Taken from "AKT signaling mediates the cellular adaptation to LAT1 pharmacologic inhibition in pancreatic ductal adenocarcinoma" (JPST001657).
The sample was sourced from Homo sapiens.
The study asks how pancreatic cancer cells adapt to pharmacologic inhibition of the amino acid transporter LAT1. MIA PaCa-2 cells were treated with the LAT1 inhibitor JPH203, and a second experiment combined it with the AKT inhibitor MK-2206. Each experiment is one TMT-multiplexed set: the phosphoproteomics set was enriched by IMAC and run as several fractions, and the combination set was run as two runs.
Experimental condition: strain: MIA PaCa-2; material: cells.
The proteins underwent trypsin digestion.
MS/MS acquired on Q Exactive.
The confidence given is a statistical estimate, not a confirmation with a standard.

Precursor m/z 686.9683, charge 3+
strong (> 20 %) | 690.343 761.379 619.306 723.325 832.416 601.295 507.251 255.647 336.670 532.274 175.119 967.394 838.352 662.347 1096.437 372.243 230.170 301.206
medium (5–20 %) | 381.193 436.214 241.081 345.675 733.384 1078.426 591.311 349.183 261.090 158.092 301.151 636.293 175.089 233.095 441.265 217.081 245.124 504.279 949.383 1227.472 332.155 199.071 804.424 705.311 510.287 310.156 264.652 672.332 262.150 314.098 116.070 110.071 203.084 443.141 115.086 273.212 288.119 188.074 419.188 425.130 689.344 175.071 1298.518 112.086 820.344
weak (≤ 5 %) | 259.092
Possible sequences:
#1 [TMT6plex]-AAC[Carbamidomethyl]SAAAMEEDSEASSSR [high, 99%]
Elemental formula: C76[13C]4H132N23[15N]O35S2; Precursor mass error: -0.1 ppm; Intensity explained: 84%; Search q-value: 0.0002; Protein match: Ubiquitin-protein ligase E3A (UBE3A, Q05086); Taxon: Homo sapiens; Observed mass: 2057.883 Da
Assigned peaks: [(112.086, "imm R-17"), (158.092, "y1-17"), (175.071, "internal-SS"), (175.089, "internal-AM-28"), (175.119, "y1"), (199.071, "internal-SE-18"), (203.084, "internal-AM"), (217.081, "internal-SE"), (230.170, "tag ion"), (233.095, "internal-ME-28"), (241.081, "internal-EE-18"), (245.124, "y2-17"), (259.092, "internal-EE"), (261.090, "internal-ME"), (262.150, "y2"), (273.212, "a1"), (288.119, "internal-SEA"), (301.151, "internal-SAAA"), (301.206, "b1"), (332.155, "y3-17"), (349.183, "y3"), (372.243, "b2"), (419.188, "y4-17"), (436.214, "y4"), (504.279, "a3"), (507.251, "y5"), (532.274, "b3"), (591.311, "a4"), (601.295, "b4-18"), (619.306, "b4"), (636.293, "y6"), (662.347, "a5"), (672.332, "b5-18"), (690.343, "b5"), (705.311, "y7-18"), (723.325, "y7"), (733.384, "a6"), (761.379, "b6"), (804.424, "a7"), (820.344, "y8-18"), (832.416, "b7"), (838.352, "y8"), (949.383, "y9-18"), (967.394, "y9"), (1078.426, "y10-18"), (1096.437, "y10"), (1227.472, "y11"), (1298.518, "y12")]